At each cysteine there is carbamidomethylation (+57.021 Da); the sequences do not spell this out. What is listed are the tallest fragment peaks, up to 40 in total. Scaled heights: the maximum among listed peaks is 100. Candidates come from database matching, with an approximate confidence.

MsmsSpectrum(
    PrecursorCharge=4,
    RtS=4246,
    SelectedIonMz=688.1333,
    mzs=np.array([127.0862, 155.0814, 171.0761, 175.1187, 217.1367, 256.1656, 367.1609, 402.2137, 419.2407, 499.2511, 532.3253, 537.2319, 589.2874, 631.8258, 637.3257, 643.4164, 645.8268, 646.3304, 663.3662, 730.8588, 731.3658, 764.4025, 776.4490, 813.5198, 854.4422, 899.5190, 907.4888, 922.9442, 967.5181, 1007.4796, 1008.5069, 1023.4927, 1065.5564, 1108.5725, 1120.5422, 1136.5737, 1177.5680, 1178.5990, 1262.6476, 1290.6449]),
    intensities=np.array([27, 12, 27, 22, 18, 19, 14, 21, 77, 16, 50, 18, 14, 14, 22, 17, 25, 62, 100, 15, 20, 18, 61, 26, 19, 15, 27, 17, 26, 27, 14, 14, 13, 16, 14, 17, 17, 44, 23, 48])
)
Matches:
- AGNLKPGDTIIEPTSGNTGIGLALAAAVK (60%)
Measured neutral mass: 2748.504 Da
Peak identities: [(643.4164, "y7"), (813.5198, "y9"), (854.4422, "b9"), (967.5181, "b10"), (663.3662, "y15-NH3(2+)")]

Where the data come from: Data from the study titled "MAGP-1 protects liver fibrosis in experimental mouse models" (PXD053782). Sample organism: Mus musculus. Conditions of this sample: material: liver extracellular matrix scaffold; genotype: wild type (Mfap2+/+ littermate); treatment: carbon tetrachloride (CCl4) injection; time: 8 weeks of CCl4; extract: decellularized insoluble matrix, in-solution digest. The proteins had been digested by trypsin. Mass spectrometer: LTQ Orbitrap Elite. Fragmentation method: HCD.